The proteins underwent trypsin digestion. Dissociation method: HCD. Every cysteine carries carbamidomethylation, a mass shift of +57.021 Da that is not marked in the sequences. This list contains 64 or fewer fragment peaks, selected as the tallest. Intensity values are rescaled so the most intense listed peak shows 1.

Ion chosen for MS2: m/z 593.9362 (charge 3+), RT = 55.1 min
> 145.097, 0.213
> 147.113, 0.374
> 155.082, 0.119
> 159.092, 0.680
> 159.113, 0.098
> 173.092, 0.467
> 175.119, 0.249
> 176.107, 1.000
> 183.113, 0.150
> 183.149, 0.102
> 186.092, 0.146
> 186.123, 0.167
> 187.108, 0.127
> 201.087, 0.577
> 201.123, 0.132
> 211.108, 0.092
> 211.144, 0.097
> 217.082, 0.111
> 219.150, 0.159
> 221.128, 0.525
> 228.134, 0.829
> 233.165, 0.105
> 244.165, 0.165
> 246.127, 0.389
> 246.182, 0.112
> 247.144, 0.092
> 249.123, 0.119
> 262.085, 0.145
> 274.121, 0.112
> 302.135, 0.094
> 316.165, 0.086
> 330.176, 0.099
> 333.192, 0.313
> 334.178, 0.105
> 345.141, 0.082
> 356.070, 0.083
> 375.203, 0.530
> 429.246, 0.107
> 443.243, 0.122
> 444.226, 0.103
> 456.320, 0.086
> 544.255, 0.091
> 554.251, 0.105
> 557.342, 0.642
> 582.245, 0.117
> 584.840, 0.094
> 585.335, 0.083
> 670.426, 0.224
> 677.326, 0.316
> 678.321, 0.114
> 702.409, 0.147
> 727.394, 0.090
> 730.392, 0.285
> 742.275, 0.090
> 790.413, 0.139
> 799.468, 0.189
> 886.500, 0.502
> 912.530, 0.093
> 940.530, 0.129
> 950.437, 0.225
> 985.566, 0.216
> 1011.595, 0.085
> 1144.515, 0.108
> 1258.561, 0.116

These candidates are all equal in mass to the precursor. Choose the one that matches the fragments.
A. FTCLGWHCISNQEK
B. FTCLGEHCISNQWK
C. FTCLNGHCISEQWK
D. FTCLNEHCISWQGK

Answer: C, FTCLNGHCISEQWK.

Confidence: very strong, 99%
Peak annotations: 159.092 = Imm-W, 221.128 = a2+, 147.113 = y1+, 677.326 = y5+, 333.192 = y2+, 950.437 = y7+, 790.413 = y6+, 443.243 = y3-H2O+, 249.123 = b2+, 1258.561 = y10+, 1144.515 = y9+, 444.226 = y3-NH3+, 544.255 = y8++, 316.165 = y2-NH3+, 345.141 = internal SEQ